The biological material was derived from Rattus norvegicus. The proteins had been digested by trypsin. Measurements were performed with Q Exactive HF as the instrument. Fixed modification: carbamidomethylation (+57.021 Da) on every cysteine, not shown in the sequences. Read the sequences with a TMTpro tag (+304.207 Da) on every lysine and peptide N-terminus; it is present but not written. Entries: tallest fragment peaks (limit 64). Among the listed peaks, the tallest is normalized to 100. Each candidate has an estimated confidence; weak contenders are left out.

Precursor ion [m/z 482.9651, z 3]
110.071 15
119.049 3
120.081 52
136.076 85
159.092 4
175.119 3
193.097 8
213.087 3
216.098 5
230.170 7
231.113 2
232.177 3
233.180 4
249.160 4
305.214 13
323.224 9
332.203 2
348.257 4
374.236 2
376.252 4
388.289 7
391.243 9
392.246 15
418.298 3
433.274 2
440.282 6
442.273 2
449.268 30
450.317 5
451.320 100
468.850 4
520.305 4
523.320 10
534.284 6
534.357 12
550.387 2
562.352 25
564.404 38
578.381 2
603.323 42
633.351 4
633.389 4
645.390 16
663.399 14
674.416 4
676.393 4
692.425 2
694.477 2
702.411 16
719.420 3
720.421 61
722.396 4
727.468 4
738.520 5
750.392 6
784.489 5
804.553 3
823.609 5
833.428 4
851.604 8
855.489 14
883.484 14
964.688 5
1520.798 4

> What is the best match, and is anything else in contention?
SGLTGYIK
Estimated confidence: confident

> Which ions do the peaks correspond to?
451.320: y1 +K; 564.404: y2 +I; 727.468: y3 +Y; 784.489: y4 +G; 392.246: b1 +S; 449.268: b2 +G; 562.352: b3 +L; 663.399: b4 +T; 720.421: b5 +G; 883.484: b6 +Y; 645.390: b4-H2O; 702.411: b5-H2O; 534.357: a3; 692.425: a5; 855.489: a6; 136.076: imm. Y; 305.214: cleaved tag

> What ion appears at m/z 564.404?
The signal at m/z 564.404 is annotated y2: the last 2 residues (IK), charge 1+.

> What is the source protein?
Signal recognition particle subunit SRP68 (Srp68, A0A8I6G2B2), residues 679 to 686.